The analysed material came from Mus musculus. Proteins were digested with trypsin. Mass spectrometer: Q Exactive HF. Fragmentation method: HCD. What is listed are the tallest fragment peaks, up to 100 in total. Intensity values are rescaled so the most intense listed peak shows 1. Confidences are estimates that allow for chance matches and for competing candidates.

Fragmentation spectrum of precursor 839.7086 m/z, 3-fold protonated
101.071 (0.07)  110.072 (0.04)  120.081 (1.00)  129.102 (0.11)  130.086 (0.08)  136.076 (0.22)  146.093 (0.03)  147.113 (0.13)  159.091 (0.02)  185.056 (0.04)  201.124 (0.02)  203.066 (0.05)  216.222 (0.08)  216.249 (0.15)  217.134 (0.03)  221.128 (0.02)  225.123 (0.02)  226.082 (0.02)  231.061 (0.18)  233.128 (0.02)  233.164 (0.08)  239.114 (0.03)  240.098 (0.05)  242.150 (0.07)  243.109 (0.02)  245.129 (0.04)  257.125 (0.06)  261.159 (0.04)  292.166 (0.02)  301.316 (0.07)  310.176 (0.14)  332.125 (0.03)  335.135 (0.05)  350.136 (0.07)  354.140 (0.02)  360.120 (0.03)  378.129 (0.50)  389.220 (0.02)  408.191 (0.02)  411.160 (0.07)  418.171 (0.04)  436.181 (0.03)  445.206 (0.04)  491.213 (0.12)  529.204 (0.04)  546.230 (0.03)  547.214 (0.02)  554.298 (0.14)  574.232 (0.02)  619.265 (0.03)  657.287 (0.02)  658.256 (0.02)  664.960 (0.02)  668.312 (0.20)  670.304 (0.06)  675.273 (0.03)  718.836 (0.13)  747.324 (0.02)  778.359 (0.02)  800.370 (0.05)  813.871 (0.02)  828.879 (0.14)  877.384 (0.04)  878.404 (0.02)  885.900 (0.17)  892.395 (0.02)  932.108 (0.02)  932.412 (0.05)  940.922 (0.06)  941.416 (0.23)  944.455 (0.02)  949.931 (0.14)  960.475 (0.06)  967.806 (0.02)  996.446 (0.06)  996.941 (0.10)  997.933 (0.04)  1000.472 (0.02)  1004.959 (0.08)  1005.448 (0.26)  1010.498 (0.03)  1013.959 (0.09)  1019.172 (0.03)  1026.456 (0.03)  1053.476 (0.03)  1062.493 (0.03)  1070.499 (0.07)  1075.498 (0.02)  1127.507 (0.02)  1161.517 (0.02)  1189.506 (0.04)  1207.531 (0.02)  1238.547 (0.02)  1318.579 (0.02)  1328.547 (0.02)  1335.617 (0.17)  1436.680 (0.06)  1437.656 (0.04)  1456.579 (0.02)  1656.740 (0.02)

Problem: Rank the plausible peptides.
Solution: DDFLQQNGYTPYDRFCPFYK [confident, 99%]

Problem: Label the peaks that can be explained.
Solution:
| m/z | ion |
|---|---|
| 120.081 | imm(F) |
| 378.129 | b3+ |
| 1005.448 | y16-NH3++ |
| 941.416 | y15-NH3++ |
| 136.076 | imm(Y) |
| 668.312 | y10++ |
| 231.061 | b2+ |
| 885.900 | y14++ |
| 1335.617 | y10+ |
| 949.931 | y15++ |
| 310.176 | y2+ |
| 554.298 | y4+ |
| 828.879 | y13++ |
| 147.113 | y1+ |
| 718.836 | y11++ |
| 491.213 | b4+ |
| 129.102 | y1-H2O+ |
| 1013.959 | y16++ |
| 130.086 | y1-NH3+ |
| 1004.959 | y16-H2O++ |
| 233.164 | internal FL-CO |
| 242.150 | internal LQ |
| 350.136 | a3+ |
| 1070.499 | y17++ |
| 101.071 | imm(Q) |
| 940.922 | y15-H2O++ |
| 960.475 | y7+ |
| 257.125 | internal QQ |
| 203.066 | a2+ |
| 335.135 | internal NGY |
| 800.370 | y12++ |
| 261.159 | internal FL |
| 877.384 | y14-NH3++ |
| 245.129 | internal PF |
| 360.120 | b3-H2O+ |
| 436.181 | internal NGYT |
| 619.265 | b5+ |
| 217.134 | internal PF-CO |
| 243.109 | internal QN |
| 389.220 | internal FLQ |
| 747.324 | b6+ |
| 1656.740 | y13+ |
| 1318.579 | y10-NH3+ |
| 408.191 | internal PFY |
| 292.166 | y2-H2O+ |
| 1075.498 | y8+ |

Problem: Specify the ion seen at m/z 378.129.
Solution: m/z 378.129 is due to b3+, that is, the first 3 residues (DDF), charge 1+.

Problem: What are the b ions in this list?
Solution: b2, b3, b4, b5 and b6.

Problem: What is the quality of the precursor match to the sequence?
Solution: A theoretical m/z of 839.7108 puts the error at -2.7 ppm.